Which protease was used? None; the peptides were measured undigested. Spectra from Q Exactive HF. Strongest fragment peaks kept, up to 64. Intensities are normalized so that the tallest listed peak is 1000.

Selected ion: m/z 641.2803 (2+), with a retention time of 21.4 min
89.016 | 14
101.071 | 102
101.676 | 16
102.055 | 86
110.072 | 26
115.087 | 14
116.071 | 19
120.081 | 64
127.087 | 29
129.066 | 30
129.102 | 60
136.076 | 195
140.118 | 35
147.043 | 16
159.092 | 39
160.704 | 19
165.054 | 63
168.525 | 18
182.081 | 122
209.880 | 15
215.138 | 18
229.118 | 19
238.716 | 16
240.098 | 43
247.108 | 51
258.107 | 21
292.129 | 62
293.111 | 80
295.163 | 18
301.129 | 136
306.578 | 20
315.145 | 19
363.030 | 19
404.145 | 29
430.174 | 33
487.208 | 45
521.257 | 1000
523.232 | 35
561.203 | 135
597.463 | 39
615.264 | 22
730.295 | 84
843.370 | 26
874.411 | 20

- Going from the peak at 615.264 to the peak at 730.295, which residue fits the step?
  For a gap of 115.031, the match is aspartate (D), with residue mass 115.027.

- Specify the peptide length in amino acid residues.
  A total of 9 residues.

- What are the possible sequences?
  YHWQDLEQY (confident)

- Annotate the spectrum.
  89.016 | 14 ?
101.071 | 102 Q immonium
101.676 | 16 ?
102.055 | 86 E immonium
110.072 | 26 H immonium
115.087 | 14 ?
116.071 | 19 ?
120.081 | 64 ?
127.087 | 29 ?
129.066 | 30 ?
129.102 | 60 ?
136.076 | 195 Y immonium
140.118 | 35 ?
147.043 | 16 ?
159.092 | 39 W immonium
160.704 | 19 ?
165.054 | 63 ?
168.525 | 18 ?
182.081 | 122 y1
209.880 | 15 ?
215.138 | 18 ?
229.118 | 19 ?
238.716 | 16 ?
240.098 | 43 ?
247.108 | 51 ?
258.107 | 21 ?
292.129 | 62 y2-H2O
293.111 | 80 y2-NH3
295.163 | 18 ?
301.129 | 136 b2
306.578 | 20 ?
315.145 | 19 ?
363.030 | 19 ?
404.145 | 29 ?
430.174 | 33 internal WQD
487.208 | 45 b3
521.257 | 1000 ?
523.232 | 35 ?
561.203 | 135 ?
597.463 | 39 ?
615.264 | 22 b4
730.295 | 84 b5
843.370 | 26 b6
874.411 | 20 ?

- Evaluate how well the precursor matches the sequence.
  The theoretical m/z is 641.2804, which gives an error of -0.1 ppm.

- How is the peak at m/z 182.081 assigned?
  The signal at m/z 182.081 corresponds to y1, namely the last residue (Y), charge 1+.